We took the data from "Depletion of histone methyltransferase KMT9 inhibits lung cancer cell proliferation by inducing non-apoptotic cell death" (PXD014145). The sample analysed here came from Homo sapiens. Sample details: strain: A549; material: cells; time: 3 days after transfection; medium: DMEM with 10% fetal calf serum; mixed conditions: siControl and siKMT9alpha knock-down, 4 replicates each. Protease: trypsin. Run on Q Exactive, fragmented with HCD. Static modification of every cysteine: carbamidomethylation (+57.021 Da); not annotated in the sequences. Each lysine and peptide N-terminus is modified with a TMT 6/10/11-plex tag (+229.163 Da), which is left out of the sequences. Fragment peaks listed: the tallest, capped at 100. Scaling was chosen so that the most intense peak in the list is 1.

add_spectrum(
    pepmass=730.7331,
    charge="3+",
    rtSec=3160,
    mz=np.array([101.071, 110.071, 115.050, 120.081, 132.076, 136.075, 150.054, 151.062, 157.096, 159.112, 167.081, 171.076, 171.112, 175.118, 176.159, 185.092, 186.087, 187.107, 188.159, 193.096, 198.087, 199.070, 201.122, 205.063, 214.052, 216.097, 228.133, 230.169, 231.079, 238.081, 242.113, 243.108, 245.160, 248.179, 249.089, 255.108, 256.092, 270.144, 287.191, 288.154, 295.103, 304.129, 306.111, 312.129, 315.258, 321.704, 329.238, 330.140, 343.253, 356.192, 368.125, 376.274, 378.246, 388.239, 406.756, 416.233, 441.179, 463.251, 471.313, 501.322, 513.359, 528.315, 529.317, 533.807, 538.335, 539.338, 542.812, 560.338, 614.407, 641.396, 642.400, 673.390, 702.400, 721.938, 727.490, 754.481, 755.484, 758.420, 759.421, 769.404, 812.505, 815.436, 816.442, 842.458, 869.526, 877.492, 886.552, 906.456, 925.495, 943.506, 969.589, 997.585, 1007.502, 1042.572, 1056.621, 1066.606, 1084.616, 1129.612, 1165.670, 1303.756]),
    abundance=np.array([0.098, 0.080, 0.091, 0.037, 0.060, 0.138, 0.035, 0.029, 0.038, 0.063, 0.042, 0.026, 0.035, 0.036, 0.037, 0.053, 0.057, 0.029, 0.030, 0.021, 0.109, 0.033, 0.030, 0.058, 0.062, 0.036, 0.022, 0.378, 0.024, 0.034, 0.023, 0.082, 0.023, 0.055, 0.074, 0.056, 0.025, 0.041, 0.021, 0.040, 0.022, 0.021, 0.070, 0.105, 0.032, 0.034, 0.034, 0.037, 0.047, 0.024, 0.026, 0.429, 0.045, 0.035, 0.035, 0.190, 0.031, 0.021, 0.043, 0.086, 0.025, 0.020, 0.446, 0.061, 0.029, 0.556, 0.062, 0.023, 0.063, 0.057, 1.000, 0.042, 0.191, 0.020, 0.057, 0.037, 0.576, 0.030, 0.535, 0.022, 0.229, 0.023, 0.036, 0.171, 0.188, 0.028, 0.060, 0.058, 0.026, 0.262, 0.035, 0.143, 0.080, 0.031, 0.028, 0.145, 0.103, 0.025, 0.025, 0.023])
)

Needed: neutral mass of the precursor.
Neutral mass = 3 × (m/z − 1.00728) = 2189.177 Da.

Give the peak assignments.
376.274 y1 +K, 539.338 y2 +Y, 702.400 y3 +Y, 759.421 y4 +G, 906.456 y5 +M[Oxidation], 1007.502 y6 +T, 287.191 b1 +G, 416.233 b2 +E, 529.317 b3 +I, 642.400 b4 +L, 755.484 b5 +I, 812.505 b6 +G, 869.526 b7 +G, 997.585 b8 +Q, 1084.616 b9 +S, 842.458 y5-64, 1042.572 y7-64, 1129.612 y8-64, 943.506 y15-18^2, 1066.606 b9-18, 1165.670 b10-18, 388.239 a2, 501.322 a3, 614.407 a4, 727.490 a5, 969.589 a8, 1056.621 a9, 115.050 GG internal, 159.112 SV-28 internal, 171.112 IG internal, 186.087 GQ internal, 187.107 SV internal, 198.087 QS-18 internal, 201.122 VT internal, 205.063 M[Oxidation]G internal, 216.097 QS internal, 228.133 IGG internal, 231.079 TM[Oxidation]-18 internal, 243.108 GGQ internal, 249.089 TM[Oxidation] internal, 270.144 SVT-18 internal, 288.154 SVT internal, 306.111 TM[Oxidation]G internal, 330.140 GGQS internal, 356.192 IGGQ internal, 368.125 M[Oxidation]GY internal, 101.071 Imm-Q, 136.075 Imm-Y, 230.169 intact tag

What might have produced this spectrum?
1. GEILIGGQSVTM[Oxidation]GYYK	near certain

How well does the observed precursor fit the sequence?
That is an error of -1.5 ppm, since the calculated m/z is 730.7342.

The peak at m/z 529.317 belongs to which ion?
Peak m/z 529.317 -> b3: the first 3 residues (GEI), charge 1+.

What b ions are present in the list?
b1, b2, b3, b4, b5, b6, b7, b8 and b9.